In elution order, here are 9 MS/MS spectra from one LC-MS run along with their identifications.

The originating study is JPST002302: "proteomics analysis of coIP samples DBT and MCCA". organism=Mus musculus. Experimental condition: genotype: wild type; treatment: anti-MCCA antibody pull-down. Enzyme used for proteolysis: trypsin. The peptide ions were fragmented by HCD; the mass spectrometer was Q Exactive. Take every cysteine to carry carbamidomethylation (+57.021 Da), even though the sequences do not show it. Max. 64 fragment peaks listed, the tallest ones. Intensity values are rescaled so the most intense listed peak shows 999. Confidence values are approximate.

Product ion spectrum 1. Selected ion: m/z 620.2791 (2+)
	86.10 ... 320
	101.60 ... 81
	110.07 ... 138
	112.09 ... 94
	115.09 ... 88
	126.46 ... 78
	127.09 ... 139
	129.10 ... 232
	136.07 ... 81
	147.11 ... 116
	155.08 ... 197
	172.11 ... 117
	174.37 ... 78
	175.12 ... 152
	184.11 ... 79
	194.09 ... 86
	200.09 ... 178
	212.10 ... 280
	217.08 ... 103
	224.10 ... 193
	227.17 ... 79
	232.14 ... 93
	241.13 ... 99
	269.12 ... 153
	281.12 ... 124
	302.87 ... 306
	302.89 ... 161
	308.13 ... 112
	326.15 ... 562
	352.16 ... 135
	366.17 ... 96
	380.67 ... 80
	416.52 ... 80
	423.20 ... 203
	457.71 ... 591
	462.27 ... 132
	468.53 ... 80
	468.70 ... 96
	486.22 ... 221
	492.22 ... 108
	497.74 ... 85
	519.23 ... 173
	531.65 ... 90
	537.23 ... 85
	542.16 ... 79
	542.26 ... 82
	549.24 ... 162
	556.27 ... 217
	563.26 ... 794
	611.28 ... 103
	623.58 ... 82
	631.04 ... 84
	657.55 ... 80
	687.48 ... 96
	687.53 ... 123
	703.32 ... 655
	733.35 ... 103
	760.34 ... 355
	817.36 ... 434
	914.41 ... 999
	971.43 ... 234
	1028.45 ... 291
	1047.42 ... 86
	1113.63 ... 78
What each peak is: 175.12 is y1 +R, 232.14 is y2 +G, 492.22 is y4 +PM[+31.9898], 549.24 is y5 +G, 703.32 is y7 +PG, 352.16 is y7^2+, 760.34 is y8 +G, 380.67 is y8^2+, 817.36 is y9 +G, 914.41 is y10 +P, 457.71 is y10^2+, 971.43 is y11 +G, 486.22 is y11^2+, 1028.45 is y12 +G, 563.26 is y13^2+ +P, 212.10 is b3 +GGP, 269.12 is b4 +G, 326.15 is b5 +G, 423.20 is b6 +P, 537.23 is b8 +GG, 194.09 is b3-H2O, 308.13 is b5-H2O, 519.23 is b8-H2O, 184.11 is a3, 241.13 is a4, 611.28 is prec-H2O^2+, 127.09 is int(GP-CO), 155.08 is int(GP), 366.17 is int(PGGPG), 112.09 is immonium R-NH3
Rank 1: GGPGGPGGPGGPM[+31.9898]GR
Conf.: strong, 85%
Close rivals: none
Cleavages seen: 11 of 14 | Order not shown by the fragments: P9-G10, P12-M13

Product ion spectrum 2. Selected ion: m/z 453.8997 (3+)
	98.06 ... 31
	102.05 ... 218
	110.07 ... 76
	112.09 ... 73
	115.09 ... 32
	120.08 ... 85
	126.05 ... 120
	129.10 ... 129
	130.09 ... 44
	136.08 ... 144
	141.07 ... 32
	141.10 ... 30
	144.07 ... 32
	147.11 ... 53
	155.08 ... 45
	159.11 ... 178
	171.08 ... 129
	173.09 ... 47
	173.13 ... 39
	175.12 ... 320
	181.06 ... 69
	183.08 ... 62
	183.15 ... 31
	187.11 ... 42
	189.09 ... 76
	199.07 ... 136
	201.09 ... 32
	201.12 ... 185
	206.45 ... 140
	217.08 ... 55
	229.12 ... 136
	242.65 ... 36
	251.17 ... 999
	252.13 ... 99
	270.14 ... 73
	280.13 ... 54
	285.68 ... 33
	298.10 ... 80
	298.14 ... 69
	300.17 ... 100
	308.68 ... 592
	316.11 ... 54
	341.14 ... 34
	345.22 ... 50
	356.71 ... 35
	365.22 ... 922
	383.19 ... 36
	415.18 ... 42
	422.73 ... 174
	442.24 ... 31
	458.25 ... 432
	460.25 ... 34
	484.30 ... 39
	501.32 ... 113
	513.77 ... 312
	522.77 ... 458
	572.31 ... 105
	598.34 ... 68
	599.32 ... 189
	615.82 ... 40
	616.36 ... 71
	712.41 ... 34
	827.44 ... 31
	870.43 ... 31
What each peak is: 175.12 is y1 +R, 501.32 is y4 +GLR, 251.17 is y4^2+, 616.36 is y5 +N[+0.9840], 308.68 is y5^2+, 365.22 is y6^2+ +I, 422.73 is y7^2+ +D, 458.25 is y8^2+ +A, 522.77 is y9^2+ +E, 572.31 is y10^2+ +V, 615.82 is y11^2+ +S, 217.08 is b2 +Q[+0.9840]S, 484.30 is y4-NH3, 242.65 is y4-NH3^2+, 599.32 is y5-NH3, 300.17 is y5-NH3^2+, 712.41 is y6-NH3, 356.71 is y6-NH3^2+, 827.44 is y7-NH3, 513.77 is y9-H2O^2+, 199.07 is b2-H2O, 298.14 is b3-H2O, 102.05 is a1, 189.09 is a2, 159.11 is int(SV-CO), 173.09 is int(EA-CO), 183.08 is int(EA-H2O), 187.11 is int(SV), 201.09 is int(EA), 201.12 is int(VE-CO), 229.12 is int(VE), 298.10 is int(EAD-H2O), 316.11 is int(EAD), 415.18 is int(VEAD), 442.24 is int(N[+0.9840]GLR), 112.09 is immonium R-NH3
Rank 1: Q[+0.9840]SVEADIN[+0.9840]GLRR
Conf.: very strong, 99%
Close rivals: none
Cleavages seen: 9 of 11 | Order not shown by the fragments: G9-R11

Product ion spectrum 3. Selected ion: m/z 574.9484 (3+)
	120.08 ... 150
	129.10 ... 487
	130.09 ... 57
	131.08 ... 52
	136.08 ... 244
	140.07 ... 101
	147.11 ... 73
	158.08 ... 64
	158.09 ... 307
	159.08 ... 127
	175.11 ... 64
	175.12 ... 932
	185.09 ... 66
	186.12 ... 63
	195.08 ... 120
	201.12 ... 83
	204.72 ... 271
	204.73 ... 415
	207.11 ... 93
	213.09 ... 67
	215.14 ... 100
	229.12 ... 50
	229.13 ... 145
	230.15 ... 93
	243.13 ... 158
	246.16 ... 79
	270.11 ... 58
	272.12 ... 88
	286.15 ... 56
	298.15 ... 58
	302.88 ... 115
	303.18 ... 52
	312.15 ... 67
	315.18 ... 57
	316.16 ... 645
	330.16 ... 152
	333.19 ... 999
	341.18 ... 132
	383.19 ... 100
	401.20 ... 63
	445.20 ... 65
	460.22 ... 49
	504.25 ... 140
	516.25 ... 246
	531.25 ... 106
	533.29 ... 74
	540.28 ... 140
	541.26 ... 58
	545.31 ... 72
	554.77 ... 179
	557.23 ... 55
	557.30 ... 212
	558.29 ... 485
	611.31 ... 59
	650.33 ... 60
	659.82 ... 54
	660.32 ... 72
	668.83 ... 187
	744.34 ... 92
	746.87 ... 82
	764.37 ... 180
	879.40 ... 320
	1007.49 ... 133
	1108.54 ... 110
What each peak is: 175.12 is y1 +R, 303.18 is y2 +Q, 650.33 is y5 +M[+31.9898]AL, 764.37 is y6 +N, 879.40 is y7 +D, 1007.49 is y8 +K, 504.25 is y8^2+, 1108.54 is y9 +T, 554.77 is y9^2+, 611.31 is y10^2+ +L, 668.83 is y11^2+ +D, 746.87 is y13^2+ +GV, 158.09 is y1-NH3, 286.15 is y2-NH3, 659.82 is y11-H2O^2+, 660.32 is y11-NH3^2+, 213.09 is b2-H2O, 270.11 is b3-H2O, 272.12 is int(GVD), 312.15 is int(DLT-H2O), 330.16 is int(DLT)
Rank 1: ETGVDLTKDNM[+31.9898]ALQR
Conf.: strong, 85%
Close rivals: none
Cleavages seen: 10 of 14 | Order not shown by the fragments: E1-T2, G3-V4, M11-L13

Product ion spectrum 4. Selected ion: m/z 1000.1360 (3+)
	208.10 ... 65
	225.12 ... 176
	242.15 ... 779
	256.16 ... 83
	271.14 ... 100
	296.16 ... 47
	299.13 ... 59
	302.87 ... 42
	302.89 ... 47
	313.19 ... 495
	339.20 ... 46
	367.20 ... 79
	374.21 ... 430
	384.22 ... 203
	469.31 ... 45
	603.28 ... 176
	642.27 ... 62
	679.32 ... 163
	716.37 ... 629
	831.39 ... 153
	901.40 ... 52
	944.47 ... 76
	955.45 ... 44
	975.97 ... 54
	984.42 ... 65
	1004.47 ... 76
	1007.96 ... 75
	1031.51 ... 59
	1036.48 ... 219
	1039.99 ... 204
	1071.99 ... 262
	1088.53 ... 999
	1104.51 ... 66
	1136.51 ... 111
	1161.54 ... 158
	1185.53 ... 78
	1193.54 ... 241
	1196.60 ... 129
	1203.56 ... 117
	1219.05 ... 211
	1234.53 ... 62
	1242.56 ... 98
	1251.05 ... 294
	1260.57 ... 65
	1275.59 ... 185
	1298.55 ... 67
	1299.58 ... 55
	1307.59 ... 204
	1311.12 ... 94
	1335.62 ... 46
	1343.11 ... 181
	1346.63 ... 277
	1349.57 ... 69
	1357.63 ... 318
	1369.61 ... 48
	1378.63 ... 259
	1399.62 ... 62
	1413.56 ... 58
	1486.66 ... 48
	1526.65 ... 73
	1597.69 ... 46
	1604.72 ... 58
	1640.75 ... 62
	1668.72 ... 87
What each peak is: 374.21 is y4, 603.28 is y7 +GGD, 716.37 is y8 +L, 831.39 is y9 +D, 944.47 is y10 +L, 1031.51 is y11 +S, 1088.53 is y12 +G, 1203.56 is y13 +N[+0.9840], 1260.57 is y14 +G, 1357.63 is y15 +P, 679.32 is y15^2+, 1486.66 is y16 +E, 901.40 is y19^2+ +PAM[+15.9949], 1007.96 is y21^2+ +GR, 1036.48 is y22^2+ +G, 1071.99 is y23^2+ +A, 1136.51 is y24^2+ +E, 1193.54 is y25^2+ +N, 1251.05 is y26^2+ +D, 1307.59 is y27^2+ +L, 1343.11 is y28^2+ +A, 1378.63 is y29^2+ +A, 242.15 is b2 +LQ, 313.19 is b3 +A, 384.22 is b4 +A, 1196.60 is b12, 1640.75 is b16, 1242.56 is y14-H2O, 975.97 is y21-CH4SO^2+, 1004.47 is y22-CH4SO^2+, 1039.99 is y23-CH4SO^2+, 1104.51 is y24-CH4SO^2+, 1161.54 is y25-CH4SO^2+, 1219.05 is y26-CH4SO^2+, 1275.59 is y27-CH4SO^2+, 1346.63 is y29-CH4SO^2+, 1369.61 is y29-H2O^2+, 225.12 is b2-NH3, 296.16 is b3-NH3, 367.20 is b4-NH3, 256.16 is int(AAL), 271.14 is int(QAA)
Rank 1: LQAALDNEAGGRPAM[+15.9949]EPGN[+0.9840]GSLDLGGDAAGR selected as M+1
Conf.: strong, 90%
Close rivals: none
Cleavages seen: 21 of 30 | Order not shown by the fragments: L1-Q2, G11-R12, P13-M15, G25-D27, A28-R31

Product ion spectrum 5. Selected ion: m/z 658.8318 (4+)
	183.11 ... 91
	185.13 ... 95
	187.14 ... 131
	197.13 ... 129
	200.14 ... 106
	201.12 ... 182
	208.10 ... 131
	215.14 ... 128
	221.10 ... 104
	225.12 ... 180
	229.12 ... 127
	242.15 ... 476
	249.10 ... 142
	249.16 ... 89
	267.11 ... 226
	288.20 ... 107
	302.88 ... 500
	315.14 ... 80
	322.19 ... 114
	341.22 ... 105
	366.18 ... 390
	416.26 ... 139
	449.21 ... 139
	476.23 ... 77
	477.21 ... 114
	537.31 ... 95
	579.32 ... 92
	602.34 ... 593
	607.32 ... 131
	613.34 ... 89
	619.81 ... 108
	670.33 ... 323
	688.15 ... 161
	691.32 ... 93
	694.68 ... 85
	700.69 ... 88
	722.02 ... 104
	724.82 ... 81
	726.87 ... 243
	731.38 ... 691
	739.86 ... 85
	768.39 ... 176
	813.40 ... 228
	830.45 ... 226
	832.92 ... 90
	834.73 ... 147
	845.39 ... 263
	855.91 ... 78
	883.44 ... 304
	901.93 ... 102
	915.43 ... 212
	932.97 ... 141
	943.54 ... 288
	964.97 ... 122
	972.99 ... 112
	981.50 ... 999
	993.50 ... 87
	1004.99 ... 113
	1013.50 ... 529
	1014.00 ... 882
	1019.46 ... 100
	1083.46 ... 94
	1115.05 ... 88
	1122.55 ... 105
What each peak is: 288.20 is y2 +LR, 416.26 is y3 +Q, 602.34 is y4 +W, 731.38 is y5 +E, 830.45 is y6 +V, 943.54 is y7 +L, 619.81 is y10^2+ +GTD[+21.9819], 670.33 is y11^2+ +T, 726.87 is y12^2+ +I, 915.43 is y15^2+ +TEM[+15.9949], 964.97 is y16^2+ +V, 1013.50 is y17^2+ +P, 242.15 is b2 +LQ, 341.22 is b3 +V, 607.32 is b5 +EH, 845.39 is b15^2+, 901.93 is b16^2+ +L, 855.91 is y14-H2O^2+, 883.44 is y15-CH4SO^2+, 932.97 is y16-CH4SO^2+, 981.50 is y17-CH4SO^2+, 1004.99 is y17-NH3^2+, 225.12 is b2-NH3, 579.32 is a5, 366.18 is int(VEH), 1014.00 is y17^2+ isotope
Rank 1: LQVEHPVTEM[+15.9949]ITGTDLVEWQLR plus a sodium ion in place of a proton (+21.982 Da), site not determined
Conf.: strong, 90%
Close rivals: none

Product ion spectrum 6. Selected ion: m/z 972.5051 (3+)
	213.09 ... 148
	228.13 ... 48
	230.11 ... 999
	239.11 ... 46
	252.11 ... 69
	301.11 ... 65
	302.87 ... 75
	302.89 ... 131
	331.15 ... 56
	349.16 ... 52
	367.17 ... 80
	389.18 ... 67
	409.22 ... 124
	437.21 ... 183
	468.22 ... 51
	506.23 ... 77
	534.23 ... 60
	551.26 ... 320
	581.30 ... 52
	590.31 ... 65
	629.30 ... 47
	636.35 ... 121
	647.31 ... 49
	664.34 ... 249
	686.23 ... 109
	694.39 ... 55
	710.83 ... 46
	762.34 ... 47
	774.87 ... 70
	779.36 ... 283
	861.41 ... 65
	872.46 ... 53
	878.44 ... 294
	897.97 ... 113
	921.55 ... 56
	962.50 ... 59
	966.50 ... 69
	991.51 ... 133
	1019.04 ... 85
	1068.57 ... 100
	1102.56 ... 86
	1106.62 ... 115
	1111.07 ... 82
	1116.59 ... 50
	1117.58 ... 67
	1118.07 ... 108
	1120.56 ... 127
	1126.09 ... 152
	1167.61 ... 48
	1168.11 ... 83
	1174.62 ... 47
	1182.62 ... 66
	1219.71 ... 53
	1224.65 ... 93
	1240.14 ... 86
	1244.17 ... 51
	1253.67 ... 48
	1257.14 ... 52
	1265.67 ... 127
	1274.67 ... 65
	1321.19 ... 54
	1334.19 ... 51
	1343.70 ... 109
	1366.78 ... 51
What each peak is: 1106.62 is y10, 1219.71 is y11 +I, 1366.78 is y12 +F, 897.97 is y16^2+, 962.50 is y17^2+ +E, 1019.04 is y18^2+ +L, 1068.57 is y19^2+ +V, 1126.09 is y20^2+ +N[+0.9840], 1182.62 is y21^2+ +I, 872.46 is y23^3+ +HN, 437.21 is b4, 551.26 is b5 +N, 664.34 is b6 +I, 779.36 is b7 +N[+0.9840], 878.44 is b8 +V, 991.51 is b9 +L, 1120.56 is b10 +E, 710.83 is b13^2+ +GNE, 774.87 is b14^2+ +Q, 1117.58 is y20-NH3^2+, 534.23 is b5-NH3, 647.31 is b6-NH3, 762.34 is b7-NH3, 861.41 is b8-NH3, 1102.56 is b10-H2O, 409.22 is a4, 636.35 is a6, 966.50 is prec-NH3^3+, 228.13 is int(NI), 252.11 is int(HN), 301.11 is int(EGN)
Rank 1: LGEHNIN[+0.9840]VLEGNEQFIDAANIIKHPK selected as M+1
Conf.: strong, 90%
Close rivals: none
Cleavages seen: 12 of 25 | Order not shown by the fragments: L1-E3, G11-E13, D17-K26

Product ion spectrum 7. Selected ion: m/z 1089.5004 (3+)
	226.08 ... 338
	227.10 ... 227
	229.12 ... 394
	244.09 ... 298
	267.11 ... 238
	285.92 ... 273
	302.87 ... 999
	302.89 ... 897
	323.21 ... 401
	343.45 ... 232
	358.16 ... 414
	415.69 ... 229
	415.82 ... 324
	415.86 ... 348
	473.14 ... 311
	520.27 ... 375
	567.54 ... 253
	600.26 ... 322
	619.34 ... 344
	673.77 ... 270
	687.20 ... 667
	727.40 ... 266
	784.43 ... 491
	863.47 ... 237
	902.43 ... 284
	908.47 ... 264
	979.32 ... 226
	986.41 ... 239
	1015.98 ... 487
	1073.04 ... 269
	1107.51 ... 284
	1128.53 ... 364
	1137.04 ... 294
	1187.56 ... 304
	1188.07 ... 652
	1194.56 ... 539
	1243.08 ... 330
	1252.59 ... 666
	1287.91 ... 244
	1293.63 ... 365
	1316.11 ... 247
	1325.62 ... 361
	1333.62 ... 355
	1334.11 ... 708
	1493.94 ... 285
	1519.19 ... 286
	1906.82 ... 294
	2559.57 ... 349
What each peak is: 520.27 is y5, 619.34 is y6 +V, 1107.51 is y11, 1194.56 is y12 +S, 1293.63 is y13 +V, 1015.98 is y19^2+, 1137.04 is y21^2+ +Q[+0.9840]I, 1187.56 is y22^2+ +T, 1333.62 is y24^2+ +YE, 1519.19 is y27^2+ +ENQ, 229.12 is b2 +DI, 358.16 is b3 +E, 600.26 is b5 +NQ, 1128.53 is y21-NH3^2+, 1243.08 is y23-H2O^2+, 1188.07 is y22^2+ isotope, 1334.11 is y24^2+ isotope
Rank 1: DIENQYETQ[+0.9840]ITQIEHEVSSSGQEVQSSAK selected as M+1
Conf.: strong, 85%
Close rivals: none
Cleavages seen: 11 of 28 | Order not shown by the fragments: D1-I2, N4-Q5, Y6-E7, Q9-I10, T11-E16, S19-E23, Q25-K29

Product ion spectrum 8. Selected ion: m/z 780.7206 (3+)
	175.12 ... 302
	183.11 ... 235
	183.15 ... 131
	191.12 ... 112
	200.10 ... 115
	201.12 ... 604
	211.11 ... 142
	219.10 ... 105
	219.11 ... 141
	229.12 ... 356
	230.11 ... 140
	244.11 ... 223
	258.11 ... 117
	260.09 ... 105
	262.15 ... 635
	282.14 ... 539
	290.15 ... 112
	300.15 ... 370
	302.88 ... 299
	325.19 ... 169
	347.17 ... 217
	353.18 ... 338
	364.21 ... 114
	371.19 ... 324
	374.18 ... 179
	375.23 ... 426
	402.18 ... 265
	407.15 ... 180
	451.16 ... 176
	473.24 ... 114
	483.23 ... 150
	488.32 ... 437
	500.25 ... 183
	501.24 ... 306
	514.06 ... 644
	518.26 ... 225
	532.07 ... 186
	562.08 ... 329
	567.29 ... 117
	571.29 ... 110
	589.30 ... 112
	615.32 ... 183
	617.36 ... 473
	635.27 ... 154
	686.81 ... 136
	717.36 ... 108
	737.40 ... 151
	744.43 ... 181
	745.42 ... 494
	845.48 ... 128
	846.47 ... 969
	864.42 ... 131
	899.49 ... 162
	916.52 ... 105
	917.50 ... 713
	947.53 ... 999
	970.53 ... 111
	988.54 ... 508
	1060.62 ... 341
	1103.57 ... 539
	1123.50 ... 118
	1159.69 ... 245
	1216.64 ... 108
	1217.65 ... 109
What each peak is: 175.12 is y1 +R, 262.15 is y2 +S, 375.23 is y3 +L, 488.32 is y4 +L, 617.36 is y5 +Q[+0.9840], 745.42 is y6 +Q, 846.47 is y7 +T, 917.50 is y8 +A, 988.54 is y9 +A, 1103.57 is y10 +D, 1216.64 is y11 +L, 229.12 is b2 +EV, 300.15 is b3 +A, 371.19 is b4 +A, 518.26 is b5 +F, 589.30 is b6 +A, 717.36 is b7 +Q, 864.42 is b8 +F, 1123.50 is b11 +GSD, 364.21 is y6-H2O^2+, 899.49 is y8-H2O, 970.53 is y9-H2O, 211.11 is b2-H2O, 282.14 is b3-H2O, 353.18 is b4-H2O, 500.25 is b5-H2O, 571.29 is b6-H2O, 201.12 is a2, 191.12 is int(AF-CO), 200.10 is int(AQ), 219.11 is int(AF), 230.11 is int(TQ), 258.11 is int(QQ[+0.9840]), 260.09 is int(GSD), 290.15 is int(AAF), 347.17 is int(FAQ), 407.15 is int(FGSD), 1217.65 is y11 isotope
Rank 1: EVAAFAQFGSDLDAATQQ[+0.9840]LLSR selected as M+1
Conf.: strong, 90%
Close rivals: none
Cleavages seen: 18 of 21 | Order not shown by the fragments: E1-V2, G9-D11

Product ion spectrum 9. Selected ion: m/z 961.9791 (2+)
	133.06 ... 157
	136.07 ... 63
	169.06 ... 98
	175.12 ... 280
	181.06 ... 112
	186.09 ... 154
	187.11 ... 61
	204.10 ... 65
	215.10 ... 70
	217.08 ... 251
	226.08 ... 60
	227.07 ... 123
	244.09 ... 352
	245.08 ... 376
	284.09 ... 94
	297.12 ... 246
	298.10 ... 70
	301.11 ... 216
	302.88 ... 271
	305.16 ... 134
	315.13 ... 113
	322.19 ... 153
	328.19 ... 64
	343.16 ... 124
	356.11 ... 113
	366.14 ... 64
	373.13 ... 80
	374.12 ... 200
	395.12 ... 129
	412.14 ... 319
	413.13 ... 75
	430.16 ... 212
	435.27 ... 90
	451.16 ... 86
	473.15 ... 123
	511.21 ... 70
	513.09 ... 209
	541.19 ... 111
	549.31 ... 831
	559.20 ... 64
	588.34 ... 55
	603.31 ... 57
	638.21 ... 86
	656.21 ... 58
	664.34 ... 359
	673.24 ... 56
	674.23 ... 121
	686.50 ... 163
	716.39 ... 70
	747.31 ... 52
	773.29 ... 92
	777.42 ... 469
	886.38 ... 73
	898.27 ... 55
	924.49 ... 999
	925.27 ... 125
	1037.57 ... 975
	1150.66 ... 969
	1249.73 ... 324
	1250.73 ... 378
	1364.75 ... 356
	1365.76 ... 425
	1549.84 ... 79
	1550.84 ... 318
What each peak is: 175.12 is y1 +R, 322.19 is y2 +F, 435.27 is y3 +I, 549.31 is y4 +N, 664.34 is y5 +D, 777.42 is y6 +I, 924.49 is y7 +F, 1037.57 is y8 +L, 1150.66 is y9 +L, 1249.73 is y10 +V, 1364.75 is y11 +D, 244.09 is b2 +DQ, 373.13 is b3 +E, 430.16 is b4 +G, 559.20 is b5 +Q[+0.9840], 674.23 is b6 +D, 773.29 is b7 +V, 886.38 is b8 +L, 305.16 is y2-NH3, 226.08 is b2-H2O, 227.07 is b2-NH3, 356.11 is b3-NH3, 412.14 is b4-H2O, 413.13 is b4-NH3, 541.19 is b5-H2O, 656.21 is b6-H2O, 187.11 is int(DV-CO), 215.10 is int(DV), 217.08 is int(Q[+0.9840]D-CO), 245.08 is int(Q[+0.9840]D), 297.12 is int(QEG-H2O), 315.13 is int(QEG), 328.19 is int(DVL), 343.16 is int(IDN), 1250.73 is y10 isotope, 1365.76 is y11 isotope
Rank 1: DQEGQ[+0.9840]DVLLFIDNIFR
Conf.: very strong, 99%
Close rivals: none
Cleavages seen: 14 of 15 | Order not shown by the fragments: D1-Q2